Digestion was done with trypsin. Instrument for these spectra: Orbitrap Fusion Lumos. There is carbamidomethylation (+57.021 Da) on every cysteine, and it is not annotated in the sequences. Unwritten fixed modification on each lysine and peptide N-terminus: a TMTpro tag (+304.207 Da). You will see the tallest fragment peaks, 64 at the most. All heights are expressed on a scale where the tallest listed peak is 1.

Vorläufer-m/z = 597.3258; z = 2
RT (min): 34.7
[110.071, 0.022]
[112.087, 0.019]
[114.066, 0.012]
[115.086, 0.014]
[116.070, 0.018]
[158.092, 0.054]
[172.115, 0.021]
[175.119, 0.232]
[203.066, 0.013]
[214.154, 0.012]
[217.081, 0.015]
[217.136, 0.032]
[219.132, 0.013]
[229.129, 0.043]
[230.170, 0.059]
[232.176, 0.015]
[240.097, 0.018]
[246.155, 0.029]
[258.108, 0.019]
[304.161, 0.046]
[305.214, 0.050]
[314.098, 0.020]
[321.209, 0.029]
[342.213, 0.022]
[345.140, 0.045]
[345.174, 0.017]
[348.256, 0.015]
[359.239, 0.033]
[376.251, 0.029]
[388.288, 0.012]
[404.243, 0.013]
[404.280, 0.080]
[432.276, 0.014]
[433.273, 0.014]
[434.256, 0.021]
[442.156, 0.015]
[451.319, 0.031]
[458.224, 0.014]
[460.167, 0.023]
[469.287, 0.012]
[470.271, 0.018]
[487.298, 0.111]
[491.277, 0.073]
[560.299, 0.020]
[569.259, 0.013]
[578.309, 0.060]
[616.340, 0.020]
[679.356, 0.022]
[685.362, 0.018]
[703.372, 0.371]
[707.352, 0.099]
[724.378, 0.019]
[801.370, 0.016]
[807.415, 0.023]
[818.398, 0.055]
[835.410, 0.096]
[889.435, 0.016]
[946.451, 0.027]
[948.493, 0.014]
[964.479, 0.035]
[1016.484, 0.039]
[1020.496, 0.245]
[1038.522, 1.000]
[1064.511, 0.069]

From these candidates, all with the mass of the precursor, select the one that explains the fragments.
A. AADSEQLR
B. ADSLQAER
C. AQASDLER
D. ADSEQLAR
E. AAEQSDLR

D; ADSEQLAR. Matching the b and y ions to the spectrum gives 3 for A, 8 for B, 4 for C, 13 for D and 3 for E.

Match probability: 99%
Fragment annotation:
m/z 112.087: immonium R-NH3
m/z 158.092: y1-NH3+
m/z 175.119: y1+
m/z 229.129: y2-NH3+
m/z 246.155: y2+
m/z 305.214: whole tag
m/z 342.213: y3-NH3+
m/z 345.140: internal SEQ
m/z 348.256: a1+
m/z 359.239: y3+
m/z 376.251: b1+
m/z 458.224: internal SEQL
m/z 460.167: internal DSEQ
m/z 469.287: y4-H2O+
m/z 470.271: y4-NH3+
m/z 487.298: y4+
m/z 491.277: b2+
m/z 560.299: b3-H2O+
m/z 578.309: b3+
m/z 616.340: y5+
m/z 679.356: a4+
m/z 685.362: y6-H2O+
m/z 703.372: y6+
m/z 707.352: b4+
m/z 801.370: y7-NH3+
m/z 807.415: a5+
m/z 818.398: y7+
m/z 835.410: b5+
m/z 948.493: b6+